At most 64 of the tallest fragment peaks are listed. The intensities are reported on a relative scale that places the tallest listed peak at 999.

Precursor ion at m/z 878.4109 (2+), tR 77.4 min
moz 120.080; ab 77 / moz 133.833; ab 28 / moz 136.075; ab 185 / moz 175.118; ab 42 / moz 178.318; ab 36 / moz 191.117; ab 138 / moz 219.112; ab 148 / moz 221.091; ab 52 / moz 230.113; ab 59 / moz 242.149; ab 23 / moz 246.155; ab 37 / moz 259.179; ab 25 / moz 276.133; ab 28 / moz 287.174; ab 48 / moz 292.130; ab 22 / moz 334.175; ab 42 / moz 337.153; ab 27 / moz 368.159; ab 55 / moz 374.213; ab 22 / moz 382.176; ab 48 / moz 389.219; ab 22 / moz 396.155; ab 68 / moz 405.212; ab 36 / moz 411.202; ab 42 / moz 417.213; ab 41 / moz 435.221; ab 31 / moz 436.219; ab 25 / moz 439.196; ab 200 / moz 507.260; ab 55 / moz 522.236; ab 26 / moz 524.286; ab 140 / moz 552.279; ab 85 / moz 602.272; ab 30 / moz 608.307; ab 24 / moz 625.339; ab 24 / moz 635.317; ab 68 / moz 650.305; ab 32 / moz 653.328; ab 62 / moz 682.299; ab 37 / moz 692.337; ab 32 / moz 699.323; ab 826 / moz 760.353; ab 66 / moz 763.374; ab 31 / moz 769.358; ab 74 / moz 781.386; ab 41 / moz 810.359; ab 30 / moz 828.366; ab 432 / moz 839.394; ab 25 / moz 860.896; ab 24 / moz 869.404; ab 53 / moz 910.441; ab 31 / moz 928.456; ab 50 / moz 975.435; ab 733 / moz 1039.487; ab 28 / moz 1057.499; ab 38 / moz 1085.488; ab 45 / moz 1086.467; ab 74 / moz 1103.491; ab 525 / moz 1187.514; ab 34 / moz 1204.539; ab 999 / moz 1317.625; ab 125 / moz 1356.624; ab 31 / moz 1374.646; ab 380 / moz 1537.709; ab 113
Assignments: 175.118 = y1 +R; 246.155 = y2 +A; 374.213 = y3 +Q; 602.272 = y4 +C(+125.05); 699.323 = y5 +P; 828.366 = y6 +E; 975.435 = y7 +F; 1103.491 = y8 +Q; 1204.539 = y9 +T; 1317.625 = y10 +L; 1374.646 = y11 +G; 1537.709 = y12 +Y; 769.358 = y12^2; 219.112 = b2 +AF; 382.176 = b3 +Y; 439.196 = b4 +G; 552.279 = b5 +L; 653.328 = b6 +T; 781.386 = b7 +Q; 928.456 = b8 +F; 1057.499 = b9 +E; 682.299 = y5-NH3; 810.359 = y6-H2O; 1085.488 = y8-H2O; 1086.467 = y8-NH3; 1187.514 = y9-NH3; 650.305 = y10-H2O^2; 1356.624 = y11-H2O; 760.353 = y12-H2O^2; 635.317 = b6-H2O; 763.374 = b7-H2O; 910.441 = b8-H2O; 1039.487 = b9-H2O; 191.117 = a2; 411.202 = a4; 524.286 = a5; 869.404 = precursor-H2O^2; 221.091 = YG internal; 230.113 = TQ internal; 276.133 = QF internal; 334.175 = YGL internal; 368.159 = FYG internal; 435.221 = YGLT internal; 120.080 = imm. F; 136.075 = imm. Y
Matches:
#1 AFYGLTQFEPC(+125.05)QAR	99%
Elemental formula: C80H114N20O23S
Monoisotopic mass: 1754.8086 Da
Intensity explained: 91%
Cleavages seen: 12 of 13
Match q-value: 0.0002
Precursor neutral mass: 1754.807 Da

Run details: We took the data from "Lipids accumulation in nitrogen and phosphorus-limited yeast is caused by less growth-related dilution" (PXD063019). Organisms in this study: Yarrowia lipolytica and Rhodotorula toruloides. The sample: strain: IFO0880; material: cells; method: label-free data-dependent acquisition, Orbitrap Fusion Lumos. The proteins had been digested by trypsin. Fragmentation = HCD.